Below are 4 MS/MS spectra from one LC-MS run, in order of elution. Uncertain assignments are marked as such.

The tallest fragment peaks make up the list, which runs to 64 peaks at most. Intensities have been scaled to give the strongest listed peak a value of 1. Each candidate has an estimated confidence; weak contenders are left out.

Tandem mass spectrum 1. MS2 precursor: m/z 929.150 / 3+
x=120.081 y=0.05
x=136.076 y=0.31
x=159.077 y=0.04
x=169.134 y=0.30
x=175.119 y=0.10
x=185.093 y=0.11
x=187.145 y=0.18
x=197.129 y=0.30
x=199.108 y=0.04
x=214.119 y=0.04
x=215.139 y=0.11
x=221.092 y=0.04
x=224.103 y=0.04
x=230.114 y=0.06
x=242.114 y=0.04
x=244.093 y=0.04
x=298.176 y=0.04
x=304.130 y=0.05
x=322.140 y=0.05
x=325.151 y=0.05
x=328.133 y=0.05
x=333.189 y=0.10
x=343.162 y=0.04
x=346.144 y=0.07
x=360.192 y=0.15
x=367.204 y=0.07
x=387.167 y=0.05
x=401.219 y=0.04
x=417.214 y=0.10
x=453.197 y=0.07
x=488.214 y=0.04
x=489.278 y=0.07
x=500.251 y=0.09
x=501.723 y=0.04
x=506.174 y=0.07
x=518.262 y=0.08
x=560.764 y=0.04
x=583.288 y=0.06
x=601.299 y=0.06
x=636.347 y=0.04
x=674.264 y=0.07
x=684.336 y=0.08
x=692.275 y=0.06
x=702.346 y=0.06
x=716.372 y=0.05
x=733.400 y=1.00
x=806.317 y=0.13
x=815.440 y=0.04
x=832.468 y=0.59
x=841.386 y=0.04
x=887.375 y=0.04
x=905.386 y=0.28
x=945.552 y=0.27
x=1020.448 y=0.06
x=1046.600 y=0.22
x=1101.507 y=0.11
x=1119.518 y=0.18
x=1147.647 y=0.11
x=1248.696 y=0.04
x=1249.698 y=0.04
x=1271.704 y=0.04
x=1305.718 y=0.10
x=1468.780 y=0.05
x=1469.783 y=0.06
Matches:
1. TLPTM(ox)C(cam)SVNVPVYGTTTIVPFGVGTR selected as M+2 (confidence 90%)
2. TLP(ox)TMC(cam)SVNVPVYGTTTIVPFGVGTR selected as M+2 (confidence 5%)
Localization is not certain.
Molecular formula: C123H199N31O38S2
Monoisotopic mass: 2782.4034 Da
Share of listed intensity explained: 73%
Cleavages seen: 15 of 25
Annotated peaks for the leading candidate:
x=120.081 y=0.05 "imm. F"
x=136.076 y=0.31 "imm. Y"
x=159.077 y=0.04 "GT internal"
x=169.134 y=0.30 "unknown"
x=175.119 y=0.10 "y1"
x=185.093 y=0.11 "unknown"
x=187.145 y=0.18 "a2"
x=197.129 y=0.30 "b2-H2O"
x=199.108 y=0.04 "PT internal"
x=214.119 y=0.04 "VN internal"
x=215.139 y=0.11 "b2"
x=221.092 y=0.04 "YG internal"
x=224.103 y=0.04 "unknown"
x=230.114 y=0.06 "unknown"
x=242.114 y=0.04 "unknown"
x=244.093 y=0.04 "unknown"
x=298.176 y=0.04 "unknown"
x=304.130 y=0.05 "YGT-H2O internal"
x=322.140 y=0.05 "YGT internal"
x=325.151 y=0.05 "unknown"
x=328.133 y=0.05 "PTM(ox)-H2O internal"
x=333.189 y=0.10 "y3"
x=343.162 y=0.04 "unknown"
x=346.144 y=0.07 "PTM(ox) internal"
x=360.192 y=0.15 "PVY internal"
x=367.204 y=0.07 "y7(2+)"
x=387.167 y=0.05 "unknown"
x=401.219 y=0.04 "VPFG internal"
x=417.214 y=0.10 "PVYG internal"
x=453.197 y=0.07 "unknown"
x=488.214 y=0.04 "unknown"
x=489.278 y=0.07 "y5"
x=500.251 y=0.09 "unknown"
x=501.723 y=0.04 "unknown"
x=506.174 y=0.07 "PTM(ox)C(cam) internal"
x=518.262 y=0.08 "PVYGT internal"
x=560.764 y=0.04 "unknown"
x=583.288 y=0.06 "unknown"
x=601.299 y=0.06 "unknown"
x=636.347 y=0.04 "y6"
x=674.264 y=0.07 "unknown"
x=684.336 y=0.08 "unknown"
x=692.275 y=0.06 "PTM(ox)C(cam)SV internal"
x=702.346 y=0.06 "unknown"
x=716.372 y=0.05 "y7-NH3"
x=733.400 y=1.00 "y7"
x=806.317 y=0.13 "unknown"
x=815.440 y=0.04 "y8-NH3"
x=832.468 y=0.59 "y8"
x=841.386 y=0.04 "unknown"
x=887.375 y=0.04 "unknown"
x=905.386 y=0.28 "unknown"
x=945.552 y=0.27 "y9"
x=1020.448 y=0.06 "b9"
x=1046.600 y=0.22 "y10"
x=1101.507 y=0.11 "b10-H2O"
x=1119.518 y=0.18 "b10"
x=1147.647 y=0.11 "y11"
x=1248.696 y=0.04 "y12"
x=1249.698 y=0.04 "y12 iso1"
x=1271.704 y=0.04 "unknown"
x=1305.718 y=0.10 "y13"
x=1468.780 y=0.05 "y14"
x=1469.783 y=0.06 "y14 iso1"

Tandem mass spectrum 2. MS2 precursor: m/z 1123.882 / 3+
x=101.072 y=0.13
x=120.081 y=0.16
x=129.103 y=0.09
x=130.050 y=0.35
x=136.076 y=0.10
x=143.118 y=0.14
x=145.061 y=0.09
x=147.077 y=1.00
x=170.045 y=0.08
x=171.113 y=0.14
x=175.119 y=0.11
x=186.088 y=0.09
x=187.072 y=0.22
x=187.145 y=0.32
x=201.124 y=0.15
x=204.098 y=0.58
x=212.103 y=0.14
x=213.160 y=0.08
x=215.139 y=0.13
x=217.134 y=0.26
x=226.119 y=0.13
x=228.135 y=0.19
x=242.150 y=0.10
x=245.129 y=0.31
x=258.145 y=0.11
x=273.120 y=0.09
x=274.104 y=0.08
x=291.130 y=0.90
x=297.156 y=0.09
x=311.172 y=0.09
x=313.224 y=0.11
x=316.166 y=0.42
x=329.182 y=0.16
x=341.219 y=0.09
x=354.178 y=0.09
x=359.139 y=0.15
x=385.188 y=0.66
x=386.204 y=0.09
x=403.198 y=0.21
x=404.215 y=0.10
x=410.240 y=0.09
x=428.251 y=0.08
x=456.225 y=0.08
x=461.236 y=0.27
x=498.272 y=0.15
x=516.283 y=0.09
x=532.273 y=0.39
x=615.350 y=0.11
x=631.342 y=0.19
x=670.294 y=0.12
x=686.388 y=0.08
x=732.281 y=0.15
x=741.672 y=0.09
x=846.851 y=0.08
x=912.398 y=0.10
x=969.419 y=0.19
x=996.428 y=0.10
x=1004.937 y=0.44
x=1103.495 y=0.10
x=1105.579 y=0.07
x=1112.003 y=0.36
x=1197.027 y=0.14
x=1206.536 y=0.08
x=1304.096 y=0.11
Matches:
1. TLPNM(ox)C(cam)NVYVRPDC(cam)STINAPFASIVAGISGQ selected as M+1 (confidence 80%)
Annotated peaks:
x=101.072 y=0.13 "imm. Q"
x=120.081 y=0.16 "imm. F"
x=129.103 y=0.09 "unknown"
x=130.050 y=0.35 "y1-NH3"
x=136.076 y=0.10 "imm. Y"
x=143.118 y=0.14 "VA-CO internal"
x=145.061 y=0.09 "SG internal"
x=147.077 y=1.00 "y1"
x=170.045 y=0.08 "unknown"
x=171.113 y=0.14 "VA internal"
x=175.119 y=0.11 "unknown"
x=186.088 y=0.09 "y2-H2O"
x=187.072 y=0.22 "y2-NH3"
x=187.145 y=0.32 "a2"
x=201.124 y=0.15 "SI internal"
x=204.098 y=0.58 "y2"
x=212.103 y=0.14 "PN internal"
x=213.160 y=0.08 "IV internal"
x=215.139 y=0.13 "b2"
x=217.134 y=0.26 "PF-CO internal"
x=226.119 y=0.13 "unknown"
x=228.135 y=0.19 "IN internal"
x=242.150 y=0.10 "AGI internal"
x=245.129 y=0.31 "PF internal"
x=258.145 y=0.11 "GIS internal"
x=273.120 y=0.09 "y3-H2O"
x=274.104 y=0.08 "y3-NH3"
x=291.130 y=0.90 "y3"
x=297.156 y=0.09 "unknown"
x=311.172 y=0.09 "TIN-H2O internal"
x=313.224 y=0.11 "unknown"
x=316.166 y=0.42 "APF internal"
x=329.182 y=0.16 "TIN internal"
x=341.219 y=0.09 "IVAG internal"
x=354.178 y=0.09 "unknown"
x=359.139 y=0.15 "PNM(ox) internal"
x=385.188 y=0.66 "unknown"
x=386.204 y=0.09 "y4-H2O"
x=403.198 y=0.21 "PFAS internal"
x=404.215 y=0.10 "y4"
x=410.240 y=0.09 "unknown"
x=428.251 y=0.08 "unknown"
x=456.225 y=0.08 "unknown"
x=461.236 y=0.27 "y5"
x=498.272 y=0.15 "unknown"
x=516.283 y=0.09 "PFASI internal"
x=532.273 y=0.39 "y6"
x=615.350 y=0.11 "PFASIV internal"
x=631.342 y=0.19 "y7"
x=670.294 y=0.12 "unknown"
x=686.388 y=0.08 "unknown"
x=732.281 y=0.15 "PNM(ox)C(cam)NV internal"
x=741.672 y=0.09 "unknown"
x=846.851 y=0.08 "unknown"
x=912.398 y=0.10 "b15(2+)"
x=969.419 y=0.19 "unknown"
x=996.428 y=0.10 "unknown"
x=1004.937 y=0.44 "unknown"
x=1103.495 y=0.10 "b19-NH3(2+)"
x=1105.579 y=0.07 "unknown"
x=1112.003 y=0.36 "b19(2+)"
x=1197.027 y=0.14 "unknown"
x=1206.536 y=0.08 "unknown"
x=1304.096 y=0.11 "b23-H2O(2+)"

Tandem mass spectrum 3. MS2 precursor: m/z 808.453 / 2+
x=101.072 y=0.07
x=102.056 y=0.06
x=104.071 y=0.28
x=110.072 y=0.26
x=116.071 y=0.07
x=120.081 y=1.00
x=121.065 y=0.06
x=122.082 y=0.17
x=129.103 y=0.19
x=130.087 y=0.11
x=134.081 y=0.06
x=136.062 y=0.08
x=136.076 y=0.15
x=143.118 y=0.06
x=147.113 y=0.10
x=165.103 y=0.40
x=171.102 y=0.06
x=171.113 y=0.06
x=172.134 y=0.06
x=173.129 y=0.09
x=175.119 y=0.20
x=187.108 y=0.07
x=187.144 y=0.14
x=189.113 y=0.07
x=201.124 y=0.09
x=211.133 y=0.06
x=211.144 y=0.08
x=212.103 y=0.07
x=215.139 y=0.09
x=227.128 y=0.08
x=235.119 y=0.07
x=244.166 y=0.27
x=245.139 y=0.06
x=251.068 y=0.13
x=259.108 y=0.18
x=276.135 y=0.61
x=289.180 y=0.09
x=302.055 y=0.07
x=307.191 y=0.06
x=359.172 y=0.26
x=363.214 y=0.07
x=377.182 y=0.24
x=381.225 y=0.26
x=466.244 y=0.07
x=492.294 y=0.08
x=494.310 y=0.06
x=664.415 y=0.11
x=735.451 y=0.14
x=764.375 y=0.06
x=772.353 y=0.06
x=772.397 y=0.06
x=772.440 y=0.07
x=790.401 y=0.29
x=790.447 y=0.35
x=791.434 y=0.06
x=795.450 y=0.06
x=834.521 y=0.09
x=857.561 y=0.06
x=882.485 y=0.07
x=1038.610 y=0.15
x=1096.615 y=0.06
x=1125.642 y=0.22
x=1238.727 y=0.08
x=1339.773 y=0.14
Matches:
1. FQTLSGFVAGLLHPK selected as M+1 (confidence 90%)
Molecular formula: C77H119N19O19
Monoisotopic mass: 1613.8930 Da
Share of listed intensity explained: 57%
Cleavages seen: 11 of 14
Protein's organism: Triticum aestivum
Annotated peaks:
x=101.072 y=0.07 "imm. Q"
x=102.056 y=0.06 "unknown"
x=104.071 y=0.28 "unknown"
x=110.072 y=0.26 "imm. H"
x=116.071 y=0.07 "unknown"
x=120.081 y=1.00 "imm. F"
x=121.065 y=0.06 "unknown"
x=122.082 y=0.17 "unknown"
x=129.103 y=0.19 "y1-H2O"
x=130.087 y=0.11 "y1-NH3"
x=134.081 y=0.06 "unknown"
x=136.062 y=0.08 "unknown"
x=136.076 y=0.15 "unknown"
x=143.118 y=0.06 "VA-CO internal"
x=147.113 y=0.10 "y1"
x=165.103 y=0.40 "unknown"
x=171.102 y=0.06 "unknown"
x=171.113 y=0.06 "VA internal"
x=172.134 y=0.06 "unknown"
x=173.129 y=0.09 "LS-CO internal"
x=175.119 y=0.20 "unknown"
x=187.108 y=0.07 "unknown"
x=187.144 y=0.14 "TL-CO internal"
x=189.113 y=0.07 "unknown"
x=201.124 y=0.09 "LS internal"
x=211.133 y=0.06 "unknown"
x=211.144 y=0.08 "unknown"
x=212.103 y=0.07 "unknown"
x=215.139 y=0.09 "TL internal"
x=227.128 y=0.08 "unknown"
x=235.119 y=0.07 "HP internal"
x=244.166 y=0.27 "y2"
x=245.139 y=0.06 "unknown"
x=251.068 y=0.13 "unknown"
x=259.108 y=0.18 "b2-NH3"
x=276.135 y=0.61 "b2"
x=289.180 y=0.09 "unknown"
x=302.055 y=0.07 "unknown"
x=307.191 y=0.06 "unknown"
x=359.172 y=0.26 "b3-H2O"
x=363.214 y=0.07 "y3-H2O"
x=377.182 y=0.24 "b3"
x=381.225 y=0.26 "y3"
x=466.244 y=0.07 "unknown"
x=492.294 y=0.08 "unknown"
x=494.310 y=0.06 "y4"
x=664.415 y=0.11 "y6"
x=735.451 y=0.14 "y7"
x=764.375 y=0.06 "unknown"
x=772.353 y=0.06 "unknown"
x=772.397 y=0.06 "unknown"
x=772.440 y=0.07 "unknown"
x=790.401 y=0.29 "unknown"
x=790.447 y=0.35 "unknown"
x=791.434 y=0.06 "unknown"
x=795.450 y=0.06 "unknown"
x=834.521 y=0.09 "y8"
x=857.561 y=0.06 "unknown"
x=882.485 y=0.07 "unknown"
x=1038.610 y=0.15 "y10"
x=1096.615 y=0.06 "unknown"
x=1125.642 y=0.22 "y11"
x=1238.727 y=0.08 "y12"
x=1339.773 y=0.14 "y13"

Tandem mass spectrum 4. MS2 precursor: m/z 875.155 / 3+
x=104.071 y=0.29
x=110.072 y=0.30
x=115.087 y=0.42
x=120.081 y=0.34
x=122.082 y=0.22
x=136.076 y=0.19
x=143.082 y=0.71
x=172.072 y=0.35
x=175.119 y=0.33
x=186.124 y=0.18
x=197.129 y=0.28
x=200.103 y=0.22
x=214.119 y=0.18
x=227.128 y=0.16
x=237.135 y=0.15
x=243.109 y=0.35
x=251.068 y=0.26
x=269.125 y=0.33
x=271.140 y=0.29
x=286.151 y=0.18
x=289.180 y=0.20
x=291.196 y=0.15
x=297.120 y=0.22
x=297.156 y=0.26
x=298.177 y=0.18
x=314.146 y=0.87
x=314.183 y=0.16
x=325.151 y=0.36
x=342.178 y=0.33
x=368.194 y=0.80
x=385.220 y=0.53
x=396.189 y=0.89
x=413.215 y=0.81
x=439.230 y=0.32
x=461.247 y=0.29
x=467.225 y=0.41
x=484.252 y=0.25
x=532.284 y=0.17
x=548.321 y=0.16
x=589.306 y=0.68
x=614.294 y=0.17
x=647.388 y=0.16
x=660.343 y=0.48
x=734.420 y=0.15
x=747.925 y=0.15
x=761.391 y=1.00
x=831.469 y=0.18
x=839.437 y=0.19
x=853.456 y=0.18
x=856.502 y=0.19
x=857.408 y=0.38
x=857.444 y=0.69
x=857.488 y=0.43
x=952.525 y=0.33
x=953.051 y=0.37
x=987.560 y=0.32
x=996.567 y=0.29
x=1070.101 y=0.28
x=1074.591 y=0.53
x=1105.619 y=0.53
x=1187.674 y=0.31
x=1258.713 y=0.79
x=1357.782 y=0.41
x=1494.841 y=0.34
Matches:
1. AAGNVAFSPLSLHVALSLITAGAGGATR selected as M+1 (confidence 99%)
Molecular formula: C116H192N34O35
Monoisotopic mass: 2621.4289 Da
Share of listed intensity explained: 73%
Cleavages seen: 19 of 27
Protein's organism: Hordeum vulgare
Annotated peaks:
x=104.071 y=0.29 "unknown"
x=110.072 y=0.30 "imm. H"
x=115.087 y=0.42 "a2"
x=120.081 y=0.34 "imm. F"
x=122.082 y=0.22 "unknown"
x=136.076 y=0.19 "unknown"
x=143.082 y=0.71 "b2"
x=172.072 y=0.35 "GN internal"
x=175.119 y=0.33 "y1"
x=186.124 y=0.18 "NV-CO internal"
x=197.129 y=0.28 "unknown"
x=200.103 y=0.22 "b3"
x=214.119 y=0.18 "NV internal"
x=227.128 y=0.16 "unknown"
x=237.135 y=0.15 "HV internal"
x=243.109 y=0.35 "AGN internal"
x=251.068 y=0.26 "unknown"
x=269.125 y=0.33 "unknown"
x=271.140 y=0.29 "GNV internal"
x=286.151 y=0.18 "y7-H2O(2+)"
x=289.180 y=0.20 "unknown"
x=291.196 y=0.15 "unknown"
x=297.120 y=0.22 "b4-NH3"
x=297.156 y=0.26 "unknown"
x=298.177 y=0.18 "SPL internal"
x=314.146 y=0.87 "b4"
x=314.183 y=0.16 "unknown"
x=325.151 y=0.36 "unknown"
x=342.178 y=0.33 "AGNV internal"
x=368.194 y=0.80 "unknown"
x=385.220 y=0.53 "a5"
x=396.189 y=0.89 "b5-NH3"
x=413.215 y=0.81 "b5"
x=439.230 y=0.32 "unknown"
x=461.247 y=0.29 "y5"
x=467.225 y=0.41 "b6-NH3"
x=484.252 y=0.25 "b6"
x=532.284 y=0.17 "y6"
x=548.321 y=0.16 "PLSLH internal"
x=589.306 y=0.68 "y7"
x=614.294 y=0.17 "b7-NH3"
x=647.388 y=0.16 "PLSLHV internal"
x=660.343 y=0.48 "y8"
x=734.420 y=0.15 "unknown"
x=747.925 y=0.15 "y16(2+)"
x=761.391 y=1.00 "y9"
x=831.469 y=0.18 "unknown"
x=839.437 y=0.19 "unknown"
x=853.456 y=0.18 "unknown"
x=856.502 y=0.19 "unknown"
x=857.408 y=0.38 "unknown"
x=857.444 y=0.69 "y10-NH3"
x=857.488 y=0.43 "unknown"
x=952.525 y=0.33 "unknown"
x=953.051 y=0.37 "y20(2+)"
x=987.560 y=0.32 "y11"
x=996.567 y=0.29 "y21(2+)"
x=1070.101 y=0.28 "y22(2+)"
x=1074.591 y=0.53 "y12"
x=1105.619 y=0.53 "y23(2+)"
x=1187.674 y=0.31 "y13"
x=1258.713 y=0.79 "y14"
x=1357.782 y=0.41 "y15"
x=1494.841 y=0.34 "y16"

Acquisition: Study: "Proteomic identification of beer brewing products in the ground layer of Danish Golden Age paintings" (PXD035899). Recorded for this sample: material: painting ground layer (canvas). Proteins were subjected to digestion with trypsin. Acquired on Q Exactive HF with HCD.